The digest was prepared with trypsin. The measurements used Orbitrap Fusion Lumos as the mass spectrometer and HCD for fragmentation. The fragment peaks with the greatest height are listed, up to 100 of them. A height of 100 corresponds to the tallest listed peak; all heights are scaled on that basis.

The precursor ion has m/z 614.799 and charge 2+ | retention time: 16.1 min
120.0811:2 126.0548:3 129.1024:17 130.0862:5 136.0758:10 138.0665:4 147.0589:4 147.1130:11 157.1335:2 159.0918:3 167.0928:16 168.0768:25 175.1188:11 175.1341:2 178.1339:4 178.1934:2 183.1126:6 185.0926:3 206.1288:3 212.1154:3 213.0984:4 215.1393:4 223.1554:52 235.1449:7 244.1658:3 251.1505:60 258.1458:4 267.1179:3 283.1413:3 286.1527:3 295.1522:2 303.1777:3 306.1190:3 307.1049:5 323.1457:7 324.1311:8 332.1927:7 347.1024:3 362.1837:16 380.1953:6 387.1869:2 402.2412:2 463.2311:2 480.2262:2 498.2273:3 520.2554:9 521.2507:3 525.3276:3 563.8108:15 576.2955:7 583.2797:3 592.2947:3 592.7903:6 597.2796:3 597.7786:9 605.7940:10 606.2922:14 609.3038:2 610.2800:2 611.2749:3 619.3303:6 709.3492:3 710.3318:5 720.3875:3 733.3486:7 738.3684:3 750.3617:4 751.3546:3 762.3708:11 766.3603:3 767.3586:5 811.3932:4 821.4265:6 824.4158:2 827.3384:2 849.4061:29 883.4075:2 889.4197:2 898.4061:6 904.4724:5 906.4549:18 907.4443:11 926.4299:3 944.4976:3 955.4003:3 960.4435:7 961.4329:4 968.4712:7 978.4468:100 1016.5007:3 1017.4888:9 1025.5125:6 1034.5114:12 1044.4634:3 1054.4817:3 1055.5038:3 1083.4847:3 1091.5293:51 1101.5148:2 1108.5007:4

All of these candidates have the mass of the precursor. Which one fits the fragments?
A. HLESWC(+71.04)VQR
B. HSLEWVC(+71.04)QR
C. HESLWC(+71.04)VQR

Answer: A
b and y ions matched in the spectrum: 12 for A, 7 for B and 9 for C.

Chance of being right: 0.90
Fragment matches:
159.0918,imm W
175.1188,y1
223.1554,a2
251.1505,b2
286.1527,y2-NH3
303.1777,y2
362.1837,b3-H2O
380.1953,b3
402.2412,y3
576.2955,y4
605.7940,parent-H2O++
606.2922,parent-NH3++
762.3708,y5
849.4061,y6
926.4299,b7
960.4435,y7-H2O
961.4329,y7-NH3
978.4468,y7
1054.4817,b8
1091.5293,y8